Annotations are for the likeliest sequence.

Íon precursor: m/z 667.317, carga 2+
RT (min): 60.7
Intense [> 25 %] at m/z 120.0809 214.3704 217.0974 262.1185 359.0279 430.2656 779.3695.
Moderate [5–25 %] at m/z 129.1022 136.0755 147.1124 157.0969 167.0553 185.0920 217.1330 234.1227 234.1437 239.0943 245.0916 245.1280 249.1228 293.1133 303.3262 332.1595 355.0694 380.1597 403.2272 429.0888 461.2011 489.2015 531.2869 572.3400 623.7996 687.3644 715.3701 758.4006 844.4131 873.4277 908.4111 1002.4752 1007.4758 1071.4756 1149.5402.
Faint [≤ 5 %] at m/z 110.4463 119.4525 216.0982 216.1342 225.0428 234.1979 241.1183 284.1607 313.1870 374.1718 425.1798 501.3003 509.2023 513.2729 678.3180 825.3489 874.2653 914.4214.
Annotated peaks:
120.0809 imm(F)
129.1022 y1-H2O
147.1124 y1
157.0969 a2
185.0920 b2
216.1342 y2-H2O
217.1330 PF-CO internal
234.1437 y2
245.1280 PF internal
284.1607 PVS internal
332.1595 b3
374.1718 PFE internal
430.2656 y4
461.2011 b4
501.3003 y5
572.3400 y6
623.7996 y12++
687.3644 y7
758.4006 y8
873.4277 y9
1002.4752 y10
1149.5402 y11
Ranking: {"SPFEDAN(+0.98)AAPVSK": "99%"}
Molecular formula: C58H88N14O22; Calculated monoisotopic mass: 1332.6198 Da; Matched intensity: 46%; Residues the ladder does not order: P10-V11

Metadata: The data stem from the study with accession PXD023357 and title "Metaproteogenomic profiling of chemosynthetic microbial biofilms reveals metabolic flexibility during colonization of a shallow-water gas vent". Conditions of this sample: organism: microbial mat metagenome (Epsilon- and Gammaproteobacteria); material: filamentous microbial biofilm; setting: shallow-water marine gas vent, about 3 m depth; extract: total protein, Laemmli buffer and urea, in-gel trypsin digest; method: label-free nanoLC-MS/MS, C18, Q Exactive HF, data-dependent acquisition. Digestion was done with trypsin.